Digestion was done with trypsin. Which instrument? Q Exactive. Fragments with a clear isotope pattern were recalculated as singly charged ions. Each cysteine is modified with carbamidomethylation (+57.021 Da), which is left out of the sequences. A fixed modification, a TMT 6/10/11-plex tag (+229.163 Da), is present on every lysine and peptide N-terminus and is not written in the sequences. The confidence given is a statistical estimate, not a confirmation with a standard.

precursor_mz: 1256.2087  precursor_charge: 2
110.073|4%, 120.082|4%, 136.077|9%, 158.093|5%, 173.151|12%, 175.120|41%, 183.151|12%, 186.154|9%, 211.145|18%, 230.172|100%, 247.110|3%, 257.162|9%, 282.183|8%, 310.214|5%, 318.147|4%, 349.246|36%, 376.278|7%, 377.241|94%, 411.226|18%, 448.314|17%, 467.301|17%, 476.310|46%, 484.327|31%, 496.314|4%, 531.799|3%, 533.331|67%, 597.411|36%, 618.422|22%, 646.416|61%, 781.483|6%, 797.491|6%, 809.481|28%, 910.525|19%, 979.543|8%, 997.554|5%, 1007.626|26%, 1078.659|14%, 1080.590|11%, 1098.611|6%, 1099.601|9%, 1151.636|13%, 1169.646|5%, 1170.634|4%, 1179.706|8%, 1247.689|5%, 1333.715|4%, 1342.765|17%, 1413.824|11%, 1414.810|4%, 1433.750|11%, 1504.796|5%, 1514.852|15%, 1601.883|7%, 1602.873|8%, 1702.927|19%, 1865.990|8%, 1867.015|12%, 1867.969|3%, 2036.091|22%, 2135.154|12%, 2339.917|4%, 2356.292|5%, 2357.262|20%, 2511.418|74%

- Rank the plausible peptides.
  FVGLYTSTAYTAPIAEIPLVR
ID confidence: very strong, 99%

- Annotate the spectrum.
  175.120 -> y1; 484.327 -> y4; 597.411 -> y5; 797.491 -> y7; 1007.626 -> y9; 1078.659 -> y10; 1179.706 -> y11; 1342.765 -> y12; 1413.824 -> y13; 1514.852 -> y14; 1601.883 -> y15; 1702.927 -> y16; 1865.990 -> y17; 2036.091 -> y19; 2135.154 -> y20; 377.241 -> b1; 476.310 -> b2; 533.331 -> b3; 646.416 -> b4; 809.481 -> b5; 910.525 -> b6; 997.554 -> b7; 1098.611 -> b8; 1169.646 -> b9; 1433.750 -> b11; 1504.796 -> b12; 158.093 -> y1-NH3; 257.162 -> y2-NH3; 467.301 -> y4-NH3; 979.543 -> b7-H2O; 1080.590 -> b8-H2O; 1151.636 -> b9-H2O; 349.246 -> a1; 448.314 -> a2; 618.422 -> a4; 781.483 -> a5; 1247.689 -> prec-NH3++; 2511.418 -> prec; 183.151 -> PI-CO internal; 211.145 -> PI internal; 282.183 -> API internal; 310.214 -> PLV internal; 411.226 -> PIAE internal; 120.082 -> F immonium; 136.077 -> Y immonium; 230.172 -> tag ion; 1602.873 -> y15 13C

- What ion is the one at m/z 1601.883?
  The signal at m/z 1601.883 corresponds to y15, namely the last 15 residues (STAYTAPIAEIPLVR), charge 1+.

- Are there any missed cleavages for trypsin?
  Zero missed sites.